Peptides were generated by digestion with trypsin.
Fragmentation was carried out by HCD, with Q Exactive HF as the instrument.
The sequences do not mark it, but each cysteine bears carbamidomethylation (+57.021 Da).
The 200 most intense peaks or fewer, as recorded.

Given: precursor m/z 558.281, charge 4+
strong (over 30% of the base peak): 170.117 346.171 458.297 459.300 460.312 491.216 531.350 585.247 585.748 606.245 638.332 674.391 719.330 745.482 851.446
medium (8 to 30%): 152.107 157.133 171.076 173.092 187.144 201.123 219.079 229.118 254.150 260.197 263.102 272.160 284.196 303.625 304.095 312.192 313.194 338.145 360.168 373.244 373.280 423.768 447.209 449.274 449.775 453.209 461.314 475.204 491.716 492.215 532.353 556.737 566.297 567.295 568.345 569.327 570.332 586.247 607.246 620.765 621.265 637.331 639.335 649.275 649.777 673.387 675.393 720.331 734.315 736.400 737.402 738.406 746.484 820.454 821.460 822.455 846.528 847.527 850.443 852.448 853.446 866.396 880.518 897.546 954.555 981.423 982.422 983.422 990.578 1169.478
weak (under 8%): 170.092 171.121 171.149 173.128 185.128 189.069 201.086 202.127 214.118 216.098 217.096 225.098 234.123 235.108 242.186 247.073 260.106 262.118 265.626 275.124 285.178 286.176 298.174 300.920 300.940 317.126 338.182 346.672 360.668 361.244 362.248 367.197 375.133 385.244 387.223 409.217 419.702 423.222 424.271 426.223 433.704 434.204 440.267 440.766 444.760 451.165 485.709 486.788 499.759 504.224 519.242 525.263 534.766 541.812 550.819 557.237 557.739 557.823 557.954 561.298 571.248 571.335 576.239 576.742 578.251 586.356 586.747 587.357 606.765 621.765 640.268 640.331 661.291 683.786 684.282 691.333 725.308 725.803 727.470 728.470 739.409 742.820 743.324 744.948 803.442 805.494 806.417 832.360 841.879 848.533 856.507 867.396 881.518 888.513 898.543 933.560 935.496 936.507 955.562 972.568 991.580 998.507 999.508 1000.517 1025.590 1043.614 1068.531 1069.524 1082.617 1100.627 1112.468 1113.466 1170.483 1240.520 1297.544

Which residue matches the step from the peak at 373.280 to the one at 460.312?
The difference is 87.032, which corresponds to serine (S), residue mass 87.032.

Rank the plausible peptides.
AEHHMIFDMGAGSTK(+86.04)ASILK
Match probability: 0.90

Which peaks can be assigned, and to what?
531.35: y5; 585.25: b10^2; 585.75: b10^2 M+1; 745.48: y6; 460.31: y4; 491.22: b8^2; 719.33: b6; 606.25: b5; 532.35: y5 M+1; 260.20: y2; 981.42: b8; 201.12: internal-SI; 846.53: y7; 586.25: b10^2 M+2; 491.72: b8^2 M+1; 620.77: b11^2; 360.17: b6^2; 746.48: y6 M+1; 475.20: b4; 720.33: b6 M+1; 187.14: y3^2; 649.28: b12^2; 254.15: internal-ASI-18; 649.78: b12^2 M+1; 423.77: y7^2; 982.42: b8 M+1; 263.10: internal-FD; 461.31: y4 M+1; 607.25: b5 M+1; 866.40: b7; 219.08: internal-DM-28; 1169.48: b10; 621.27: b11^2 M+1; 373.24: y6^2; 272.16: internal-ASI; 847.53: y7 M+1; 304.10: internal-DMG; 338.15: b3; 173.09: a2; 990.58: y9; 447.21: a4; 492.22: b8^2 M+2; 983.42: b8 M+2; 373.28: y3; 303.63: b5^2; 734.32: b14-18^2; 360.67: b6^2 M+1; 1240.52: b11; 867.40: b7 M+1; 972.57: y9-18; 578.25: a5; 216.10: internal-AGS; 691.33: a6; 1112.47: b9; 242.19: y2-18; 451.17: internal-FDMG; 189.07: internal-MG; 576.74: b10-18^2 M+1; 247.07: internal-DM; 433.70: b7^2; 727.47: y6-18; 235.11: internal-FD-28; 286.18: internal-K(+86.04)A; 486.79: y9-18^2; 550.82: y11-18^2; 201.09: b2; 424.27: y7^2 M+1; 933.56: y8; 576.24: b10-18^2; 1297.54: b12; 621.77: b11^2 M+2; 848.53: y7 M+2; 1170.48: b10 M+1; 275.12: internal-HH; 173.13: internal-SI-28; 640.27: b12-18^2; 684.28: b13-18^2 M+1; 385.24: internal-ASIL; 260.11: internal-MGA; 387.22: internal-TK(+86.04)A; 317.13: internal-MGAG; 586.75: b10^2 M+3; 683.79: b13-18^2; 728.47: y6-18 M+1; 375.13: internal-DMGA; 991.58: y9 M+1; 1043.61: y10-18; 1100.63: y11-18; 1113.47: b9 M+1; 202.13: internal-SI M+1